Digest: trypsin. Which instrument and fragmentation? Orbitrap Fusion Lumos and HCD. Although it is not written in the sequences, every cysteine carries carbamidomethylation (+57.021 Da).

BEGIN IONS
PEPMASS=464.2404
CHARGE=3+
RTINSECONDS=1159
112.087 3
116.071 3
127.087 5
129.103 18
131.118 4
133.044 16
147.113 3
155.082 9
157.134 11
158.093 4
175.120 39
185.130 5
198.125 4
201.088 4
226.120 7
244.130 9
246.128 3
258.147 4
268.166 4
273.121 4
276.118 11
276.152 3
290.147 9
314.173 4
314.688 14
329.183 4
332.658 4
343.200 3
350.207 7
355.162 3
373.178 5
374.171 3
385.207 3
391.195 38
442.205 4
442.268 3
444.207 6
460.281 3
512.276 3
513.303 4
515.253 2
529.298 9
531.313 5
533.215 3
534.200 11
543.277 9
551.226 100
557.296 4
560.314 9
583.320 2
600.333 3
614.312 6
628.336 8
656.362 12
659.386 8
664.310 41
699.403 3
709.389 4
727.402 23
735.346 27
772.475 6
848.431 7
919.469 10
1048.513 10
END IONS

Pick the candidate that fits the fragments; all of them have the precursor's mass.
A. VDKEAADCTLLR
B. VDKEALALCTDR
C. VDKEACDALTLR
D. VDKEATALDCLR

Option B. b and y ions matched: 7 for A, 15 for B, 6 for C and 6 for D.

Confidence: 99%
Explained peaks: 112.09 immonium R-NH3 | 133.04 immonium C(cam) | 157.13 int. AL-CO | 158.09 y1-NH3 | 175.12 y1 | 185.13 int. AL | 201.09 int. EA | 244.13 int. DK | 258.15 int. KE | 273.12 y2-NH3 | 276.12 y4++ | 290.15 y2 | 314.17 int. EAL | 329.18 int. KEA | 332.66 y5++ | 343.20 b3 | 374.17 y3-NH3 | 385.21 int. EALA | 391.20 y3 | 442.27 int. KEAL | 533.22 y4-H2O | 534.20 y4-NH3 | 543.28 b5 | 551.23 y4 | 656.36 b6 | 664.31 y5 | 699.40 a7 | 709.39 b7-H2O | 727.40 b7 | 735.35 y6 | 848.43 y7 | 919.47 y8 | 1048.51 y9